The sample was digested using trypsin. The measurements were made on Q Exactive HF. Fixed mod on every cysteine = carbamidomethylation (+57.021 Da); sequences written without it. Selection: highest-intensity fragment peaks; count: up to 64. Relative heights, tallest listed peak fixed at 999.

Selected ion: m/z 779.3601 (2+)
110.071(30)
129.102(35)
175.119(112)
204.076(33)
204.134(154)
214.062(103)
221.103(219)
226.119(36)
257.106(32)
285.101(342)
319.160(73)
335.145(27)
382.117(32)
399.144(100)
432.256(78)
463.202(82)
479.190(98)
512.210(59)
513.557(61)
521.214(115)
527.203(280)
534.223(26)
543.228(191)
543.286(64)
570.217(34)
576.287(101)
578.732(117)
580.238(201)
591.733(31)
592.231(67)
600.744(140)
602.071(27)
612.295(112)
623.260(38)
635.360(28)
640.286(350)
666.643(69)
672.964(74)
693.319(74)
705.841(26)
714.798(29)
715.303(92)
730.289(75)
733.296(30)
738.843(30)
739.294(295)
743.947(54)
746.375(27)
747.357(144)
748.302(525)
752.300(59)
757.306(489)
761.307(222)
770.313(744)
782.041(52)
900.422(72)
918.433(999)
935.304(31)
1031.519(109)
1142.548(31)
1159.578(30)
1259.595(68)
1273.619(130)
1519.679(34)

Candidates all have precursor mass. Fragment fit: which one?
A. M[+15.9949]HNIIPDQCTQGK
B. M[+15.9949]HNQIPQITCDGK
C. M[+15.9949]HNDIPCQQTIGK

Candidate B. Matched b and y fragment ions: 6 for A, 14 for B and 6 for C.

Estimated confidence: 99%
Explained peaks: 110.071 (imm(H)); 129.102 (y1-H2O); 204.134 (y2); 221.103 (b2-CH4SO); 257.106 (a2); 285.101 (b2); 319.160 (y3); 335.145 (b3-CH4SO); 382.117 (b3-NH3); 399.144 (b3); 463.202 (b4-CH4SO); 479.190 (y4); 527.203 (b4); 576.287 (b5-CH4SO); 580.238 (y5); 612.295 (a5); 623.260 (b5-NH3); 640.286 (b5); 693.319 (y6); 705.841 (y12++); 715.303 (internal-PQITCD); 747.357 (precursor-CH4SO++); 900.422 (y8-H2O); 918.433 (y8); 1031.519 (y9); 1142.548 (y10-NH3); 1159.578 (y10); 1273.619 (y11)